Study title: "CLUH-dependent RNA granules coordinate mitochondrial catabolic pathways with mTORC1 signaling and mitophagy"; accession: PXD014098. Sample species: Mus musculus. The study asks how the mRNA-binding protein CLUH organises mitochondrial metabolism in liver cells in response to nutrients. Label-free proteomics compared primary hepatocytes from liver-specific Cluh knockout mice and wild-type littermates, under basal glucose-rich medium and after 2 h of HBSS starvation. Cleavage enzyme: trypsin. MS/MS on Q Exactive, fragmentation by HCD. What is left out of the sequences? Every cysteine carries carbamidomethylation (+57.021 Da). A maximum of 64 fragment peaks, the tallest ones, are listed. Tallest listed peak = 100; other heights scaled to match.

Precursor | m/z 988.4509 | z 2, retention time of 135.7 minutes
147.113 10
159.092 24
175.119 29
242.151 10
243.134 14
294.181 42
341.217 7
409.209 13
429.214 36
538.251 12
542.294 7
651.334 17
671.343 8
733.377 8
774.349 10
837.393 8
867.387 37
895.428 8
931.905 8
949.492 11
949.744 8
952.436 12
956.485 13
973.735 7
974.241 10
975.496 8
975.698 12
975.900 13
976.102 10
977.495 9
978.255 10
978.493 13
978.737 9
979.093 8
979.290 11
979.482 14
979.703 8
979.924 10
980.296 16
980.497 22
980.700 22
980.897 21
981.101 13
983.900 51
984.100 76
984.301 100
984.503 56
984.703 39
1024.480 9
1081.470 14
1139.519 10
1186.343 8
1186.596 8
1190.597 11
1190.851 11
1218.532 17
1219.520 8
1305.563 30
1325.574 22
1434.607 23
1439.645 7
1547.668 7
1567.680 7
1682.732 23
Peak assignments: 294.18 (y2+); 867.39 (y14++); 429.21 (b3+); 1305.56 (y11+); 159.09 (imm. W); 1434.61 (y12+); 1682.73 (b14+); 1325.57 (b11+); 651.33 (y5+); 1218.53 (y10+); 1081.47 (y9+); 243.13 (b2+); 409.21 (y3+); 538.25 (y4+); 952.44 (y8+); 1139.52 (b9+); 147.11 (y1+); 979.92 (parent-NH3++); 774.35 (y13++); 1024.48 (b8+); 931.91 (y15++); 837.39 (y7+); 895.43 (b7+); 671.34 (b5+); 542.29 (b4+); 1567.68 (b13+); 1547.67 (y13+)
Peptide: IEWLESHQ[Deamidated]DADIEDFK
Estimated confidence: almost certain, 99%
Not ruled out: none found
Modified residues: deamidation on Q8
Theoretical neutral mass: 1974.8847 Da
Mass error: +1.3 ppm
Explained intensity: 39%
Bond coverage: 14 of 15
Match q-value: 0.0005
Protein: Endoplasmic reticulum chaperone BiP (Hspa5, P20029)
Protein's organism: Mus musculus
Precursor neutral mass: 1974.887 Da
Residues the ladder does not order: A10-D11